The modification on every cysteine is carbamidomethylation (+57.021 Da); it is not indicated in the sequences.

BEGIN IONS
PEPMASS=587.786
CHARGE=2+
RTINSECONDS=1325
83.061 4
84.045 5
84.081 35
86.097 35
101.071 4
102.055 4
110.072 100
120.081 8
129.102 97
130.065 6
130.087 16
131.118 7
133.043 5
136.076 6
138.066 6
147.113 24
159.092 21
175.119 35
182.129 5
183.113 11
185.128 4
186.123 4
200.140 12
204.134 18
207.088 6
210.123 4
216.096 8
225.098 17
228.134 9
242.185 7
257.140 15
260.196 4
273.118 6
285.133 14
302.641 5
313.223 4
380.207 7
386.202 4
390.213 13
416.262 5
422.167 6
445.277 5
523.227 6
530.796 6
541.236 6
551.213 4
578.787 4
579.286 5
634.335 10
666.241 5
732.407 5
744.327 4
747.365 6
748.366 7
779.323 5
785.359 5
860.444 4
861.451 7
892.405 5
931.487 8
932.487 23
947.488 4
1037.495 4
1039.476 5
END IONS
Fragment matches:
84.081  imm. K-NH3
110.072  imm. H
120.081  imm. F
129.102  y(1)-H2O
130.087  y(1)-NH3
147.113  y(1)
159.092  imm. W
186.123  y(2)-H2O
204.134  y(2)
207.088  b(2)-H2O
225.098  b(2)
390.213  y(3)
523.227  b(5)-H2O
541.236  b(5)
634.335  y(5)
785.359  b(7)
Proposed sequence: HSTNTPFWGK
Match probability: 99%
Explained intensity: 52% | Source protein: Myoferlin (EmuJ_000825200, A0A068YBK7) | Residues: 224-233 | Species: Echinococcus multilocularis | Stretches of unproven order: H1-S2, T3-T5, P6-F7

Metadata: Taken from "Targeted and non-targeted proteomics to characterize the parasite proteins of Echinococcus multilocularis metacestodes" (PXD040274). This one is from Echinococcus multilocularis. Sample details: material: metacestode vesicle tissue; method: nanoLC C18, Q Exactive, data-dependent label-free. Digestion of the proteins employed trypsin. The fragments were produced by HCD.